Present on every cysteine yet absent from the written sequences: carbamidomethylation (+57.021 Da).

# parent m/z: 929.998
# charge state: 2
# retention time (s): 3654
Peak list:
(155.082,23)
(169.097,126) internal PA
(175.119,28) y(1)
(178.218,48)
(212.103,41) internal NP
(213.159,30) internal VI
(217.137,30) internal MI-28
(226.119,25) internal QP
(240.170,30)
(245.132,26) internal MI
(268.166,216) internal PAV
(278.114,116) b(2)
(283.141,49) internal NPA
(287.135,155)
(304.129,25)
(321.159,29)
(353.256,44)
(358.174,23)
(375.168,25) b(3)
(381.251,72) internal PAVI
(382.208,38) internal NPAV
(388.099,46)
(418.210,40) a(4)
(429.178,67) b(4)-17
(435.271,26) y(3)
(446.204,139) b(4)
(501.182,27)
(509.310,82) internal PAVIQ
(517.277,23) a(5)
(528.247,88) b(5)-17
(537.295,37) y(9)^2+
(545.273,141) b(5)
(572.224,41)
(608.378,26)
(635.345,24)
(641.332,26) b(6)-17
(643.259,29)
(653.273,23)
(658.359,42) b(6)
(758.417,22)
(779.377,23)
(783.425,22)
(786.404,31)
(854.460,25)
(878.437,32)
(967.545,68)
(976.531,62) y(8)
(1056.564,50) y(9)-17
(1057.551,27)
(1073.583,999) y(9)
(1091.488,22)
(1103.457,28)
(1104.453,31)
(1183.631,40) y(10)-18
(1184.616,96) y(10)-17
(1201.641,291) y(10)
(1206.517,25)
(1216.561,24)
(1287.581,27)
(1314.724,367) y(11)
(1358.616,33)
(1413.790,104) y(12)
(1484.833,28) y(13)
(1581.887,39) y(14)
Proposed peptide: YNPAVIQPPMIAEFIR, probability 99%
PTMs: none
Calculated mass: 1857.9811 Da
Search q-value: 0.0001
Observed mass: 1857.981 Da
Order not shown by the fragments: Y1-N2, P9-E13, F14-I15

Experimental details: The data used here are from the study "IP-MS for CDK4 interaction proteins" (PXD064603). organism=Homo sapiens. The sample: strain: HEK-293T; material: cells; genotype: Flag empty vector; treatment: anti-Flag immunoprecipitation; time: 48 h after transfection; extract: Flag M2-agarose pull-down, SDS-PAGE. Digest: trypsin. Precursors were fragmented using HCD; instrument: Orbitrap Fusion Lumos.